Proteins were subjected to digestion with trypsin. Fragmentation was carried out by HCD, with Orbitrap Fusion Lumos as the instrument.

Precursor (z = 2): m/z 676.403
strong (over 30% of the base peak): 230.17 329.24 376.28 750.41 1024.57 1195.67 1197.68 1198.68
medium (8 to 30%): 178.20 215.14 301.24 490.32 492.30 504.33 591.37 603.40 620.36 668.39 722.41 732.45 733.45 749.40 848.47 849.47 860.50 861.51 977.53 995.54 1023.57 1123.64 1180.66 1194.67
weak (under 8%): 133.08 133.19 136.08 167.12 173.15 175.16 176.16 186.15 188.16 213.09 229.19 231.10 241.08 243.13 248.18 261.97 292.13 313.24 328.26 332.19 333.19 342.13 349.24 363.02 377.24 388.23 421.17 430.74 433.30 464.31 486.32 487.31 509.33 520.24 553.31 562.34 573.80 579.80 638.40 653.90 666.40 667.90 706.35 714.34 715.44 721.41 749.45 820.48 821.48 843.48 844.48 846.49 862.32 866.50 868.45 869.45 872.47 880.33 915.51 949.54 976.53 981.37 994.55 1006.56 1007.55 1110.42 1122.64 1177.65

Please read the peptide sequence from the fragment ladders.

The 2+ precursor ion, m/z 676.403, has neutral mass 1350.791 Da.

y fragments, read from the C-terminus, starting with one water and one proton (19.018):
y1 376.28: +357.26 = K(+229.16)
y2 504.33: +128.05 = Q
y3 603.40: +99.07 = V
y4 732.45: +129.05 = E
y5 860.50: +128.05 = Q
y6 1023.57: +163.07 = Y
Interval from the last y ion to the full peptide (MH+): 328.23 = V with the terminal +229.16

b fragments, read from the N-terminus, starting with one proton (1.007):
b1 329.24: +328.23 = V with the terminal +229.16
b2 492.30: +163.06 = Y
b3 620.36: +128.06 = Q
b4 749.40: +129.04 = E
b5 848.47: +99.07 = V
b6 976.53: +128.06 = Q
Remainder from the last b ion to MH+ minus water: 357.26 = K(+229.16)

The matching sequence is [TMT6plex]-VYQEVQK[TMT6plex], which has a calculated mass of 1350.791 Da.

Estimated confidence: confident, 99%
Fragment matches: 136.08 imm(Y); 230.17 intact tag; 301.24 a1; 329.24 b1; 376.28 y1; 421.17 int(YQE); 464.31 a2; 486.32 y2-H2O; 487.31 y2-NH3; 492.30 b2; 504.33 y2; 520.24 int(YQEV); 603.40 y3; 620.36 b3; 721.41 a4; 732.45 y4; 749.40 b4; 820.48 a5; 843.48 y5-NH3; 848.47 b5; 860.50 y5; 976.53 b6; 1023.57 y6